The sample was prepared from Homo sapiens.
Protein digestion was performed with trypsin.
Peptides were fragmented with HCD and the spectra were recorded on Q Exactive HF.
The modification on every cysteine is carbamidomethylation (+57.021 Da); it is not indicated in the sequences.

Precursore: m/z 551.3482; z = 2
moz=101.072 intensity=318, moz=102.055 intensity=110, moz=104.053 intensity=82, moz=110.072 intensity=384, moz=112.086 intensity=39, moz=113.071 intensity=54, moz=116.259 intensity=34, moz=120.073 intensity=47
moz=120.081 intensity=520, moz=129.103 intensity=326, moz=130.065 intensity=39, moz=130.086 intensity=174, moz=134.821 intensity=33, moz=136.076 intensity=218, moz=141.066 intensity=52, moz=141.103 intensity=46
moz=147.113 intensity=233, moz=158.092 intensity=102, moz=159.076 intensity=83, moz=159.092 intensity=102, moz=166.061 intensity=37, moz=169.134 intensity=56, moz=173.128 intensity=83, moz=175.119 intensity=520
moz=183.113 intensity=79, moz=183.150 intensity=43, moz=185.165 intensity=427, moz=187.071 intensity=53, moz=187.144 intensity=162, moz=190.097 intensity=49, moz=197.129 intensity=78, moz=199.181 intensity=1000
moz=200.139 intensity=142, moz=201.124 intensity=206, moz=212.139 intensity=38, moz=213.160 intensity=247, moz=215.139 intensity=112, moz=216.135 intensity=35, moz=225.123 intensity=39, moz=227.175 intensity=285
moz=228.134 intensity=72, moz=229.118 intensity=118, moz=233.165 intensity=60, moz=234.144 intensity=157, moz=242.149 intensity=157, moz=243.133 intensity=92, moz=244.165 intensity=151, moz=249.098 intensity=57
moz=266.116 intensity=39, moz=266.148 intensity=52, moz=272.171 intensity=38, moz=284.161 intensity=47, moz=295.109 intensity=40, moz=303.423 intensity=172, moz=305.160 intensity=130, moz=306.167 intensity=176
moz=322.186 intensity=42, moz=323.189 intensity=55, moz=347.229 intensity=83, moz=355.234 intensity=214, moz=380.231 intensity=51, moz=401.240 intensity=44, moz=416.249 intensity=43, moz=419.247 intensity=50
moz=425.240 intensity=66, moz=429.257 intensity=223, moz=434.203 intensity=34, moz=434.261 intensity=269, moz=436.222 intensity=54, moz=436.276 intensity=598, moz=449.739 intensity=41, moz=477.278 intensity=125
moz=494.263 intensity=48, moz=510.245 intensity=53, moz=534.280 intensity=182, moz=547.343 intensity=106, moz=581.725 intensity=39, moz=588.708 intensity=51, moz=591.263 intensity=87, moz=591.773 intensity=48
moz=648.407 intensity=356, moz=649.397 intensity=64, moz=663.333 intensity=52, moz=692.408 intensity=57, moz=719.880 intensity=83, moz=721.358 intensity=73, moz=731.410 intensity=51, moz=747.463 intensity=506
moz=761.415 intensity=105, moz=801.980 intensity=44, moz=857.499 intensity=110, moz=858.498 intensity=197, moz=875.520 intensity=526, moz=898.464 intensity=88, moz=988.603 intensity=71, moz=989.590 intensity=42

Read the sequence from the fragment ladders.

For the precursor at m/z 551.3482 in charge state 2+, the neutral mass is 1100.682 Da.

With water plus a proton (19.018) as the starting point, the y ladder from the C-terminus reads:
y1 147.113: +128.095 = K
y2 234.144: +87.031 = S
y3 347.229: +113.085 = L/I
y4 434.261: +87.032 = S
y5 547.343: +113.082 = L/I
y7 747.463: +200.120 = a gap, perhaps L/I + S, or T + V
y8 875.520: +128.057 = Q
y9 988.603: +113.083 = L/I
Mass difference, last y ion to MH+: 113.09 = L/I

Starting from a proton (1.007), the b series reads from the N-terminus:
b2 227.175: +226.168 = perhaps L/I + L/I
b3 355.234: +128.059 = Q

Reading, N- to C-terminus: LLQ<200.120>LSLSK (unresolved stretches are given as masses). Read L as L or I.

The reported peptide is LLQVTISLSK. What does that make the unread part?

VT accounts for the 200.120 gap (calc. 200.116).
Peptide mass: 1100.681 Da (calculated).

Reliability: 0.99
Assignments: 199.18 is a2+, 875.52 is y8+, 747.46 is y7+, 129.10 is y1-H2O+, 101.07 is Q immonium, 227.18 is b2+, 434.26 is y4+, 147.11 is y1+, 429.26 is y8-H2O++, 355.23 is b3+, 858.50 is y8-NH3+, 130.09 is y1-NH3+, 234.14 is y2+, 857.50 is y8-H2O+, 547.34 is y5+, 347.23 is y3+, 988.60 is y9+, 401.24 is internal-VTIS, 416.25 is y4-H2O+, 216.14 is y2-H2O+